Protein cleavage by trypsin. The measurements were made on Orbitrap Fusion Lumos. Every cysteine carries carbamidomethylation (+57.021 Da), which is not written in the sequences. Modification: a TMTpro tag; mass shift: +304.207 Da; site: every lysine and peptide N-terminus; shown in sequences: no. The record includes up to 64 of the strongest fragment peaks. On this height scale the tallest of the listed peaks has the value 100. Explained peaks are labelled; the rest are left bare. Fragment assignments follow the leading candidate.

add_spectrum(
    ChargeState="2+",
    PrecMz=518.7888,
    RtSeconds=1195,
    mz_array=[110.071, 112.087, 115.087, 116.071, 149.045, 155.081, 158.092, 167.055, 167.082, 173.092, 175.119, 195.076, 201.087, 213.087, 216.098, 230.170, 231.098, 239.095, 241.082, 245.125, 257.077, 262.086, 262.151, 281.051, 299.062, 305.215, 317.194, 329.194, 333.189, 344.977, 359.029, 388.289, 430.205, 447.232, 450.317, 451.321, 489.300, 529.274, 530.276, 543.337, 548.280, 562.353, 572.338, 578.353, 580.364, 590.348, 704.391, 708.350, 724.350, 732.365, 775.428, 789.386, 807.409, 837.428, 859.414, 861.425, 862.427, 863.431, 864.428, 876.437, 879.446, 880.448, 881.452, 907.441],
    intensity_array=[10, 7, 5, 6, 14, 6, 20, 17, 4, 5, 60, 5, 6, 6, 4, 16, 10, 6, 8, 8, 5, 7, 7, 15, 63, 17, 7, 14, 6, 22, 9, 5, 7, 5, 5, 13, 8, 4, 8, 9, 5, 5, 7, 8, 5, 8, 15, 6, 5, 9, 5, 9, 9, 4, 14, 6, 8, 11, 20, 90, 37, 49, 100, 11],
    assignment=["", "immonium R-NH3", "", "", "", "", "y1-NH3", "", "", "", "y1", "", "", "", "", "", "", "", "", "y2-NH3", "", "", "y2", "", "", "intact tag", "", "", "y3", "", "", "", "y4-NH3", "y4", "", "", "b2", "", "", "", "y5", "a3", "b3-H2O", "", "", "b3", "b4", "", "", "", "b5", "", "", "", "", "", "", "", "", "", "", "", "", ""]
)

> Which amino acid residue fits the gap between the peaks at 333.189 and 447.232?
Here the gap is 114.043, a match for asparagine (N) with its residue mass of 114.043.

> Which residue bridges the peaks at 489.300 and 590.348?
With a residue mass of 101.048, threonine (T) matches the gap of 101.048.

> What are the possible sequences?
#1 PSTNASR (confidence 99%)

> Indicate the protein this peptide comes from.
Aspartate--tRNA ligase, cytoplasmic (Dars1, Q922B2), residues 2 to 8.